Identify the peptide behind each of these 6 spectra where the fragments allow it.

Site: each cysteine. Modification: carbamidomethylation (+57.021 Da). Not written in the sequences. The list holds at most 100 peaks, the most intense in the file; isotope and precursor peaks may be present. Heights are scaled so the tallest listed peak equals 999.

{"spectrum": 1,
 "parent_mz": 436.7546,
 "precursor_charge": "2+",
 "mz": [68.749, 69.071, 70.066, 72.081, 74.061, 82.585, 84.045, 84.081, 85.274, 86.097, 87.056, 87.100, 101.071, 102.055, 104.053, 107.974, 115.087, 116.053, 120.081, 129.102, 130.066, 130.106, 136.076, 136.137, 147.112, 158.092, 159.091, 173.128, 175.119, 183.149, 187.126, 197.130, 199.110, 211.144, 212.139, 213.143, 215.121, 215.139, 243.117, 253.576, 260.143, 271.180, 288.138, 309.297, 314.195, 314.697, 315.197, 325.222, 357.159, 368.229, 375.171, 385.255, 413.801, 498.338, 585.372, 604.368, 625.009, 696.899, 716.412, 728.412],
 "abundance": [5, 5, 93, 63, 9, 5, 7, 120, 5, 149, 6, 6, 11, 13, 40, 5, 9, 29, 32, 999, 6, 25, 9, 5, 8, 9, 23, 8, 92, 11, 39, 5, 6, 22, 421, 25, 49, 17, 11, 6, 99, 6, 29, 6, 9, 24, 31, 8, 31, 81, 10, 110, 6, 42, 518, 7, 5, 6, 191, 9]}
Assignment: unknown

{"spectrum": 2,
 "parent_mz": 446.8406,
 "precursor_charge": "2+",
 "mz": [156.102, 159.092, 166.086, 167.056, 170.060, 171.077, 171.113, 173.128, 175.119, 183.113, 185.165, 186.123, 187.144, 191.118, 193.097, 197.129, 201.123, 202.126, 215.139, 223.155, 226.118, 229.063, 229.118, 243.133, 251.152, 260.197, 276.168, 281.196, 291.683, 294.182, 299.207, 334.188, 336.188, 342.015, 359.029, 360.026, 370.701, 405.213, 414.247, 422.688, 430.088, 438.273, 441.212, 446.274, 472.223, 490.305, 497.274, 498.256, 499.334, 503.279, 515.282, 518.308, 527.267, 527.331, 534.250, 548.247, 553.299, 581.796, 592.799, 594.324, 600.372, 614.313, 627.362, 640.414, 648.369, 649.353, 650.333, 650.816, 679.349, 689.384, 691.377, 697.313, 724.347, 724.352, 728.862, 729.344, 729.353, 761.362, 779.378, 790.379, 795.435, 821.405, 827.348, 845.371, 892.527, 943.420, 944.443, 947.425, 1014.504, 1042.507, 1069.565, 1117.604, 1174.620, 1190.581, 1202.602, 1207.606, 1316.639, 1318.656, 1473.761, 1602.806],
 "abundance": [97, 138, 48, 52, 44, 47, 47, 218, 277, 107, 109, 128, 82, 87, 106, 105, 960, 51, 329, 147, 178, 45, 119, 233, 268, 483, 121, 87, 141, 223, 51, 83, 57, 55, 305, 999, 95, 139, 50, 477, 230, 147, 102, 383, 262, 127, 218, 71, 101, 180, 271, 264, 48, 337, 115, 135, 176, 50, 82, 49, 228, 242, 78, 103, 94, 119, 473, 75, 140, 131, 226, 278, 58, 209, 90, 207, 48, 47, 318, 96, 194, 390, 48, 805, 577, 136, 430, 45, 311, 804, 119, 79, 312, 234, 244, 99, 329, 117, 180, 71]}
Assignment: no peptide assigned

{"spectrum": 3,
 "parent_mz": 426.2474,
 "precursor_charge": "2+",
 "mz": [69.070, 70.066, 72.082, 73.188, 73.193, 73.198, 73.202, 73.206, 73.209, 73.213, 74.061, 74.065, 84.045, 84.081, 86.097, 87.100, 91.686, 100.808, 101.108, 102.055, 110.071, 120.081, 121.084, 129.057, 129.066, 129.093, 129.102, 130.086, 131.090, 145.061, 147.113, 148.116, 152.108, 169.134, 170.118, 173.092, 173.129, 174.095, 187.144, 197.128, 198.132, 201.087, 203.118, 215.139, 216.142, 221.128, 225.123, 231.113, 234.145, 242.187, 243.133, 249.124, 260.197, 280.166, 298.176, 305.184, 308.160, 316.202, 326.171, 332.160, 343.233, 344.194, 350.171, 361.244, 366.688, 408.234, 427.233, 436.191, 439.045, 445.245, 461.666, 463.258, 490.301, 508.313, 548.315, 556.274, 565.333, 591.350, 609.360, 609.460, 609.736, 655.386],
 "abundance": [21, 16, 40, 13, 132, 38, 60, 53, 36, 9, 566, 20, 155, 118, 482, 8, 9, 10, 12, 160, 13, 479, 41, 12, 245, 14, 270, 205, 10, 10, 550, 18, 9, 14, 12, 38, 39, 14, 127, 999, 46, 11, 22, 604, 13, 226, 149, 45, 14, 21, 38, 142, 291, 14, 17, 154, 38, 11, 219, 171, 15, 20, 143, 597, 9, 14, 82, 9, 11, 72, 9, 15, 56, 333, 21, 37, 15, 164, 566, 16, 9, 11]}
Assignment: unknown

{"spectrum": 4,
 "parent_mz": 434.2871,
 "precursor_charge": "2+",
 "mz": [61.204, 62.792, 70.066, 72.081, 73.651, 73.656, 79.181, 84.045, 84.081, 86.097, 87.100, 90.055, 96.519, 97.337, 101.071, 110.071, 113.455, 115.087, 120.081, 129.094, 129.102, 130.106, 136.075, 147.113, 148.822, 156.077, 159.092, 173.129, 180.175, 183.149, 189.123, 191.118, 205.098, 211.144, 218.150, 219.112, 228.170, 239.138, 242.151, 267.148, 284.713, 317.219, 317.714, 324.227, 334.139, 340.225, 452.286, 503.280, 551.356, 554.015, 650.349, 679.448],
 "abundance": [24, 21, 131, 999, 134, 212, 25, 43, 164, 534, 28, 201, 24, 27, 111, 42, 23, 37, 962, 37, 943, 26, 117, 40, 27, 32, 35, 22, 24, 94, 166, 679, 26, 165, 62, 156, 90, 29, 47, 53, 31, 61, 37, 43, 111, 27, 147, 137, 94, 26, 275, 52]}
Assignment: unidentified

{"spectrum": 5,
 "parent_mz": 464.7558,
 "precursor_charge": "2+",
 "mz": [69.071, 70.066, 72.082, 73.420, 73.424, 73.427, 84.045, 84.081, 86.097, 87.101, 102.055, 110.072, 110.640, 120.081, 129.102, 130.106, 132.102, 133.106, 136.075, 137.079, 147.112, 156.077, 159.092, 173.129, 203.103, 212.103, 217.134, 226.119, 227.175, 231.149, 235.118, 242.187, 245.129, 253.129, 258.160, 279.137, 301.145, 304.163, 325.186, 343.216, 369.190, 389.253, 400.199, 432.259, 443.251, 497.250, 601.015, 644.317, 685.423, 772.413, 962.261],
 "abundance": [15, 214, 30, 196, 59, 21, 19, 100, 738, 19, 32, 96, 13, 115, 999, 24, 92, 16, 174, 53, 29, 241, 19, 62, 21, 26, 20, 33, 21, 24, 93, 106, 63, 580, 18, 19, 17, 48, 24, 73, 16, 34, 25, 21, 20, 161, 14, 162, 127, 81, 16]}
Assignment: no reliable match

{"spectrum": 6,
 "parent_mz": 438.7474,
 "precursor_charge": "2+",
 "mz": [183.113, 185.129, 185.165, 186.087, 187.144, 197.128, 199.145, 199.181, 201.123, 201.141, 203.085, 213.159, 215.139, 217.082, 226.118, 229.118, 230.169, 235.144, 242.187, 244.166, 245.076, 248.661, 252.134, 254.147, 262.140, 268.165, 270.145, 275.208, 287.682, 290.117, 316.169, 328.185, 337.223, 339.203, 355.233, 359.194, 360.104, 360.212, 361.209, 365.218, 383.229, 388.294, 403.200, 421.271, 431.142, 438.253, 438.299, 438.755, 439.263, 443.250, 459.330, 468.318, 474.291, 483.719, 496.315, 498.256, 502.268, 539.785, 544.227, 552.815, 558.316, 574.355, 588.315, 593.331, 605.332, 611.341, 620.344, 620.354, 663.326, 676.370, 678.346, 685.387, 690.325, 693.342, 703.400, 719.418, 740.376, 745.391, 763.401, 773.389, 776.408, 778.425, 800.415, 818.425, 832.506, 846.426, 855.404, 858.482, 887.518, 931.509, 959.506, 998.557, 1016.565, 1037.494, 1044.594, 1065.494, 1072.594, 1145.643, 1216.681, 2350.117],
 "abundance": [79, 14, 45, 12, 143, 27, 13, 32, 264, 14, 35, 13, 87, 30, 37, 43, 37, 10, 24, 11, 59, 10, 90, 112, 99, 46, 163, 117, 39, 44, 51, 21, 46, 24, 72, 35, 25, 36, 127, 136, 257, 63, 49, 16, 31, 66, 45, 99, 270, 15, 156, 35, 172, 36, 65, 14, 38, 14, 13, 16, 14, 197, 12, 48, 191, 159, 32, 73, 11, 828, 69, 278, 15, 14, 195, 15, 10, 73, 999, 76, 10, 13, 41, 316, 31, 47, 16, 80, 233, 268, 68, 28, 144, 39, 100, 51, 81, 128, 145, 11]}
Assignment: LSAMLVDK
ID confidence: 0.98
Other contenders: none close
Residues the ladder does not order: D7-K8
Fragment ions: [(183.113, "b2-H2O"), (201.123, "b2"), (244.166, "a3"), (254.147, "b3-H2O"), (262.140, "y2"), (290.117, "int(SAM)"), (316.169, "int(AML)"), (328.185, "int(LVD)"), (361.209, "y3"), (403.200, "b4"), (474.291, "y4"), (605.332, "y5"), (676.370, "y6"), (745.391, "y7-H2O"), (763.401, "y7")]

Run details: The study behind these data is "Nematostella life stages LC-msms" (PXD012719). The sample analysed here came from Nematostella vectensis. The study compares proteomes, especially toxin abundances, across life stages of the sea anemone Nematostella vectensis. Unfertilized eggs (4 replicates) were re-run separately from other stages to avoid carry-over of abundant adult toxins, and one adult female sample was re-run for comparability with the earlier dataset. Enzymatic digestion was performed using trypsin. Mass spectrometer used: Q Exactive. Peaks come from MaxQuant's processed lists, in which most multiply charged fragments are given as 1+.